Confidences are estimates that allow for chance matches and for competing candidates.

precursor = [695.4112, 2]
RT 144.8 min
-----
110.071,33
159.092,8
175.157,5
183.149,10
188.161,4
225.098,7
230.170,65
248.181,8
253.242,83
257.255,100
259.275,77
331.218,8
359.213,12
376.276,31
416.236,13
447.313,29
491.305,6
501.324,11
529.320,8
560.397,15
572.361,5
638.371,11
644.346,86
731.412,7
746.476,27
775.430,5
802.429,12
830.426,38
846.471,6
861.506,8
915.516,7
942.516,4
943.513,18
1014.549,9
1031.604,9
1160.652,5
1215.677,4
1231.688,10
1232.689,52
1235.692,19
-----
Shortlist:
- (tmt)-EGLDWIAK(tmt) - secure
Modified residues: a TMT 6/10/11-plex tag on the N-terminus and a TMT 6/10/11-plex tag on K8; Precursor mass error: +0.6 ppm; Explained intensity: 47%; Bond coverage: 7 of 7; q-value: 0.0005; Organism: Mytilus galloprovincialis; Observed mass: 1388.808 Da
Annotated peaks:
-----
110.071,33 ?
159.092,8 Imm-W
175.157,5 ?
183.149,10 ?
188.161,4 ?
225.098,7 ?
230.170,65 tag ion
248.181,8 ?
253.242,83 ?
257.255,100 ?
259.275,77 ?
331.218,8 a1
359.213,12 b1
376.276,31 y1
416.236,13 b2
447.313,29 y2
491.305,6 ?
501.324,11 a3
529.320,8 b3
560.397,15 y3
572.361,5 ?
638.371,11 ?
644.346,86 b4
731.412,7 ?
746.476,27 y4
775.430,5 ?
802.429,12 a5
830.426,38 b5
846.471,6 ?
861.506,8 y5
915.516,7 a6
942.516,4 ?
943.513,18 b6
1014.549,9 b7
1031.604,9 y7
1160.652,5 ?
1215.677,4 ?
1231.688,10 ?
1232.689,52 ?
1235.692,19 ?
-----

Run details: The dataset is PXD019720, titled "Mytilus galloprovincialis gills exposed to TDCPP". The sample material stems from Mytilus galloprovincialis. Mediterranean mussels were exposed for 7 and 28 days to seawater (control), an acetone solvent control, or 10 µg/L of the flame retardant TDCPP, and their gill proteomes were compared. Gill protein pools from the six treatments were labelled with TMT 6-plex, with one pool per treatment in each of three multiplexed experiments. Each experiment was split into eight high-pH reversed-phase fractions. The sample: run type: fraction series; material: gills; mixed conditions: control, solvent control (acetone) and TDCPP 10 µg/L at 7 and 28 days; extract: high pH reversed-phase peptide fraction; fraction: fraction 5. enzyme=trypsin. What were the spectra measured on? LTQ Orbitrap Elite.